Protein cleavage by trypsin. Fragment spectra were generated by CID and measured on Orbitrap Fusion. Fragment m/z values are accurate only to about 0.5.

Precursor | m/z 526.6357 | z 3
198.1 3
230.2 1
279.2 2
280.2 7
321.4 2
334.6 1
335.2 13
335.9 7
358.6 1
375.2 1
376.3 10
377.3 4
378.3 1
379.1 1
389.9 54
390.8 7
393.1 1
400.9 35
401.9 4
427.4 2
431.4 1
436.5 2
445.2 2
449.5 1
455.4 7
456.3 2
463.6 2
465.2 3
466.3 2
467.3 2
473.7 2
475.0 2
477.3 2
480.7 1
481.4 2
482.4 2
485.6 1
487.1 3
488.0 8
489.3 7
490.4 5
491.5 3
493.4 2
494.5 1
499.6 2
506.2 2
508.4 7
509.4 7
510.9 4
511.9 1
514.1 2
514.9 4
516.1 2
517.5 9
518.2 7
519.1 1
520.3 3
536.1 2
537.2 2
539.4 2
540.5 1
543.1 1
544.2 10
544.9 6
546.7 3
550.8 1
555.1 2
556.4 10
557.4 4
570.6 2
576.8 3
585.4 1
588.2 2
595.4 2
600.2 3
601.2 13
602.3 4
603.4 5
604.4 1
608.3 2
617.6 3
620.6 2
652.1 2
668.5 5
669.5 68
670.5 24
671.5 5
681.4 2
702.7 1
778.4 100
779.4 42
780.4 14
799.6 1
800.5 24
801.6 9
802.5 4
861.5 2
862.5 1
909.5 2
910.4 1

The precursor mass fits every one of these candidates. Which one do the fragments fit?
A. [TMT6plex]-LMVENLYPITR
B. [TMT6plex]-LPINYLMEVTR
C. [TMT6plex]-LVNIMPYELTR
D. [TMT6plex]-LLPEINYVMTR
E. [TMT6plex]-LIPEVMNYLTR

Option C. Matched b and y ions: 1 for A, 2 for B, 10 for C, 5 for D and 1 for E.

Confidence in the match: firm, 98%
Fragment annotation: 518.2: y4, 681.4: y5, 778.4: y6, 389.9: y6 2+, 455.4: y7 2+, 556.4: b3, 669.5: b4, 335.2: b4 2+, 800.5: b5, 400.9: b5 2+, 595.4: b8 2+, 539.4: b3-NH3, 519.1: y4 13C, 557.4: b3 13C, 670.5: b4 13C, 779.4: y6 13C, 801.6: b5 13C